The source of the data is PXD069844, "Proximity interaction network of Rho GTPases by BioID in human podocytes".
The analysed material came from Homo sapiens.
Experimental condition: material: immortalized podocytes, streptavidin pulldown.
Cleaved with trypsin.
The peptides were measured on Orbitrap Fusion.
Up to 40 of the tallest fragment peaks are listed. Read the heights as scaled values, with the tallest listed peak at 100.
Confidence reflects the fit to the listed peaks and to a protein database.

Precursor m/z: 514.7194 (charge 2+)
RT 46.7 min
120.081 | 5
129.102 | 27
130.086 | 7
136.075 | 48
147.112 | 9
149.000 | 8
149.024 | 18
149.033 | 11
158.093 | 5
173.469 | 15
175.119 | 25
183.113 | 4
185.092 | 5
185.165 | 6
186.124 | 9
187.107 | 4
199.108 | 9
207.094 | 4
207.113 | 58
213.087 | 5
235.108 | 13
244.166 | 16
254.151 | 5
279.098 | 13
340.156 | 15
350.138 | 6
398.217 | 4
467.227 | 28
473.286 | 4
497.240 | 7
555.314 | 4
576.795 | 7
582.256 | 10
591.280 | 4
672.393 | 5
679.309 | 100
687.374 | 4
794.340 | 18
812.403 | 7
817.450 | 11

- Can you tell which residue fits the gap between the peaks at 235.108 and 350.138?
  With a residue mass of 115.027, aspartate (D) matches the gap of 115.030.

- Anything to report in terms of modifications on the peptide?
  None.

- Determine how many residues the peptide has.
  Peptide length = 8 residues.

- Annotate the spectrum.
  679.31  y5
207.11  a2
136.08  imm. Y
467.23  y3
175.12  y1
794.34  y6
340.16  y5++
279.10  int(YD)
235.11  b2
582.26  y4
350.14  b3
185.09  int(DP-CO)
213.09  int(DP)
158.09  y1-NH3

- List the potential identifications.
  AYDPDYER [confident, 99%]

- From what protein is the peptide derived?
  Tight junction protein 2 (TJP2, Q9UDY2), residues 256 to 263.

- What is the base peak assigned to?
  The signal at m/z 679.309 is annotated y5: the last 5 residues (PDYER), charge 1+.

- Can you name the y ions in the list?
  y1, y3, y4, y5 and y6.

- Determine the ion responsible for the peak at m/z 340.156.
  At m/z 340.156 the ion is y5++, which denotes the last 5 residues (PDYER), charge 2+.